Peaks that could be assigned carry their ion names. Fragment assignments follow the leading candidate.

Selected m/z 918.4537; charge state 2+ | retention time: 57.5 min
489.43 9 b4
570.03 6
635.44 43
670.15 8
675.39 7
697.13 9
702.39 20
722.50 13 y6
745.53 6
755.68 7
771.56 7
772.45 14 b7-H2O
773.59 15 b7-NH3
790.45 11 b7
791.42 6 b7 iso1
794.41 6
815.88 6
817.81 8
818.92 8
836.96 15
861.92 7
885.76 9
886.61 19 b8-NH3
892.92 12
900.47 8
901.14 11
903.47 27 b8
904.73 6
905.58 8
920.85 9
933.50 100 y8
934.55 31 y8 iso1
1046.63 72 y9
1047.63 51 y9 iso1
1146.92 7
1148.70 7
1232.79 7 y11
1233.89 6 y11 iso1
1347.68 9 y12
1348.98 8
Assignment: FNQVDSVLPNPVYSEK
Certainty: probable
Alternatives: none
Modifications: none
Calculated mass: 1834.9101 Da
Error: -9.4 ppm
Protein: Retroelement silencing factor 1 (RESF1, Q9HCM1)
Protein's organism: Homo sapiens
Observed mass: 1834.893 Da
Order not shown by the fragments: F1-V4, S6-V7, P9-N10, P11-K16

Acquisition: Sample species: Homo sapiens. Digestion: trypsin. Spectra from LTQ Orbitrap Velos, fragmentation method CID. Expect fragment mass errors of up to 0.5 m/z.